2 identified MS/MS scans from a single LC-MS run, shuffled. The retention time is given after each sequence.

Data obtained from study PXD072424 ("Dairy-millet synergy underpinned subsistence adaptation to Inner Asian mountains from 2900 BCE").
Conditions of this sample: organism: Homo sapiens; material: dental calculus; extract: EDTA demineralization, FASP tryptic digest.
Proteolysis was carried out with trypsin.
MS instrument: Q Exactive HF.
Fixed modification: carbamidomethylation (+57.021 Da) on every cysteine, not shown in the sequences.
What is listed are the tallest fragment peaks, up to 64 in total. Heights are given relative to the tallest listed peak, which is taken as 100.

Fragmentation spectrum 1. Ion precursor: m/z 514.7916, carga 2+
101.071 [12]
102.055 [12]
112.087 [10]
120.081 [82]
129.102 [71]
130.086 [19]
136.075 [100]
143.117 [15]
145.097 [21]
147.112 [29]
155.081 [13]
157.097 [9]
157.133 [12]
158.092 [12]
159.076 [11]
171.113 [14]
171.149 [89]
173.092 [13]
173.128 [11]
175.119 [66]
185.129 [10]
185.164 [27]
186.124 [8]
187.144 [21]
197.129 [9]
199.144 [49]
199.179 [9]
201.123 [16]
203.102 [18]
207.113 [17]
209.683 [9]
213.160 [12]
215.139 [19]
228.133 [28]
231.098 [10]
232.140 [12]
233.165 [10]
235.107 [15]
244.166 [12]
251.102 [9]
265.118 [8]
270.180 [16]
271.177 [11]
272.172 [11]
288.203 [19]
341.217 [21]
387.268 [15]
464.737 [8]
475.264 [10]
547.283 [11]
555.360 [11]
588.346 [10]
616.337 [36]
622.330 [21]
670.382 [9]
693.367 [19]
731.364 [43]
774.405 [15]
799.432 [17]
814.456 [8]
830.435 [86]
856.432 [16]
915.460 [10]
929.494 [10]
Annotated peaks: 175.119 [y1], 288.203 [y2], 387.268 [y3], 616.337 [y5], 731.364 [y6], 830.435 [y7], 929.494 [y8], 199.144 [b2], 158.092 [y1-17], 271.177 [y2-17], 171.149 [a2], 112.087 [imm. R-17]
Putative IDs:
#1 VVVN[Deamidated]NDVLR (0.98)
RT: 31.3 min

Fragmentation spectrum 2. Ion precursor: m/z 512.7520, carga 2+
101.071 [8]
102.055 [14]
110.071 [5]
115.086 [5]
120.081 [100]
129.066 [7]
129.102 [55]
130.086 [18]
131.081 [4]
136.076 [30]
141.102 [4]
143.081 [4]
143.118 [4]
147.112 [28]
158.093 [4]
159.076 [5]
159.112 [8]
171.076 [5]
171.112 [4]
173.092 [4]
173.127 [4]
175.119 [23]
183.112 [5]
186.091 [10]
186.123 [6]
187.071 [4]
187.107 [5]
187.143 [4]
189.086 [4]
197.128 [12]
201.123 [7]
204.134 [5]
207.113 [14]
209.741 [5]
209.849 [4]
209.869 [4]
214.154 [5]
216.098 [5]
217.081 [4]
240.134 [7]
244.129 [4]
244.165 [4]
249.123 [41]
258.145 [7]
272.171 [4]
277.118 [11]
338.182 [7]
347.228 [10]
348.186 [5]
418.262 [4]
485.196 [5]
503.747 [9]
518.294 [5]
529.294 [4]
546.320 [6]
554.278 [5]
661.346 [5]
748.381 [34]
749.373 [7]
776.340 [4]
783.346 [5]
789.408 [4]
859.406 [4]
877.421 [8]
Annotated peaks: 147.112 [y1], 347.228 [y3], 418.262 [y4], 546.320 [y5], 661.346 [y6], 748.381 [y7], 877.421 [y8], 277.118 [b2], 129.102 [y1-18], 130.086 [y1-17], 201.123 [y4-17^2], 529.294 [y5-17], 859.406 [y8-18], 249.123 [a2], 503.747 [precursor-18^2], 173.092 [int. AT], 189.086 [int. ES-28], 217.081 [int. ES], 101.071 [imm. Q], 102.055 [imm. E], 120.081 [imm. F]
Putative IDs:
#1 FESN[Deamidated]QATVK (0.95)
RT: 19.9 min